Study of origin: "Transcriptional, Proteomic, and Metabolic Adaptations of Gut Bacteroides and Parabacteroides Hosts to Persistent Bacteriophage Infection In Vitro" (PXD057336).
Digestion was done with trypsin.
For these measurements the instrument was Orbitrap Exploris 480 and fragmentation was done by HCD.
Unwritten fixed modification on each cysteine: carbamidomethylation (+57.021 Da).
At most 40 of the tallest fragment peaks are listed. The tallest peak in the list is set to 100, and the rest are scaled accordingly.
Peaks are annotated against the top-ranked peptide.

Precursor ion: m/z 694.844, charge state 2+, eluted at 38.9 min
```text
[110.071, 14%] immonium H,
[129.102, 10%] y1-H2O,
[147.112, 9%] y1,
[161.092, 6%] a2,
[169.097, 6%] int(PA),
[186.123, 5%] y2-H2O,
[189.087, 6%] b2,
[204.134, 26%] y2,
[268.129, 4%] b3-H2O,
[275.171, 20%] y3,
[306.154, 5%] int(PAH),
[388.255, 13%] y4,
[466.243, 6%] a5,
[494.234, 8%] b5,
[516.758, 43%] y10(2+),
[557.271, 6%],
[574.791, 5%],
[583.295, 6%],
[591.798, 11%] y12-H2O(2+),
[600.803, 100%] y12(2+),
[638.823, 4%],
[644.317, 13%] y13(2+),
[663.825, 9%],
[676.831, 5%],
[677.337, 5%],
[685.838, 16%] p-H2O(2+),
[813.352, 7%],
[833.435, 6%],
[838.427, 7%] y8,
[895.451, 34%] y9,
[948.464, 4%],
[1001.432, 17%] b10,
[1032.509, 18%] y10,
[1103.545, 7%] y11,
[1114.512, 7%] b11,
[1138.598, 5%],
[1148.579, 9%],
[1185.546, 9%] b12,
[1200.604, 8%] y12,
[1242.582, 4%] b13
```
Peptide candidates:
1) TSPAHGTAYDIAGK 99%
Share of listed intensity explained: 86%
Bond coverage: 10 of 13
Measured neutral mass: 1387.673 Da
Order not shown by the fragments: T7-D10